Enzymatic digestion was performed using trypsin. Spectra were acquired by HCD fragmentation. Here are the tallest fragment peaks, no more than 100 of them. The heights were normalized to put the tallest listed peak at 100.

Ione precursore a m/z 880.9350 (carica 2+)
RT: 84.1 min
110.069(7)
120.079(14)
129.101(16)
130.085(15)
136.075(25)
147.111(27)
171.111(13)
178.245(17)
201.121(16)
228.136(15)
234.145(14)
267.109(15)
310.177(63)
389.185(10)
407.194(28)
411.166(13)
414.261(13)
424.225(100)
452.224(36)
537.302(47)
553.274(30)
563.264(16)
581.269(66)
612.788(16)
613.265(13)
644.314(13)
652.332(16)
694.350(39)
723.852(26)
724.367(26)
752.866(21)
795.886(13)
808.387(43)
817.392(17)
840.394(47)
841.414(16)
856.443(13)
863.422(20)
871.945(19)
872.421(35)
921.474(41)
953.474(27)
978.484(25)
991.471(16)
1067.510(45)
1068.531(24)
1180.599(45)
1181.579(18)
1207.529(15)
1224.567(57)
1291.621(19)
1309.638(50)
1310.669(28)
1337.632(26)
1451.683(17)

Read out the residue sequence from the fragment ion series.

The precursor is at m/z 880.9350, its charge is 2+, and its neutral mass is 1759.855 Da.

y series read C-terminus first; origin at water plus a proton (19.018):
y1 147.111: +128.093 = K
y2 310.177: +163.066 = Y
y3 424.225: +114.048 = N
y4 537.302: +113.077 = L/I
y5 652.332: +115.030 = D
y7 840.394: +188.062 = a gap, perhaps G + M, or S + T
y8 953.474: +113.080 = L/I
y9 1067.510: +114.036 = N
y10 1180.599: +113.089 = L/I
y11 1309.638: +129.039 = E
From the final y ion to the whole peptide (MH+): 451.22 = a gap that this step does not resolve

b ladder (N-terminus first), start = proton (1.007):
b2 171.111: +170.104 = a gap, perhaps A + V, or G + L/I
b? 452.224: +281.113 = a gap that this step does not resolve
b? 581.269: +129.045 = E
b? 694.350: +113.081 = L/I
b? 808.387: +114.037 = N
b? 921.474: +113.087 = L/I
b? 978.484: +57.010 = G
b? 1224.567: +246.083 = a gap, perhaps D + M
b? 1337.632: +113.065 = L/I
b? 1451.683: +114.051 = N
Step from the final b ion to the whole peptide (MH+ - H2O): 291.17 = a gap, perhaps K + Y

Across the two ladders, b 978.484 to the complement of y 652.332: 131.05 = M

Combined: [170.104 Da][281.113 Da]ELNLGMDLNYK. These steps give only the mass of each gap. Each L may be isoleucine.

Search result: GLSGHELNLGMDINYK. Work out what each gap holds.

170.104 Da is GL, whose residues add up to 170.106.
281.113 Da is SGH, whose residues add up to 281.112.
The peptide's calculated mass is 1759.856 Da.

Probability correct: 0.99
Labelled peaks:
* 424.225 = y3
* 581.269 = b6
* 310.177 = y2
* 1224.567 = b12
* 1309.638 = y11
* 840.394 = y7
* 537.302 = y4
* 1067.510 = y9
* 1180.599 = y10
* 808.387 = b8
* 921.474 = b9
* 694.350 = b7
* 452.224 = b5
* 872.421 = precursor-NH3^2
* 553.274 = a6
* 407.194 = y3-NH3
* 953.474 = y8
* 147.111 = y1
* 1337.632 = b13
* 723.852 = y12^2
* 136.075 = Y immonium
* 978.484 = b10
* 871.945 = precursor-H2O^2
* 1291.621 = y11-H2O
* 1451.683 = b14
* 652.332 = y5
* 129.101 = y1-H2O
* 563.264 = b6-H2O
* 201.121 = internal LS
* 612.788 = b12^2
* 130.085 = y1-NH3
* 1207.529 = b12-NH3
* 267.109 = internal HE
* 795.886 = y14^2
* 171.111 = b2
* 110.069 = H immonium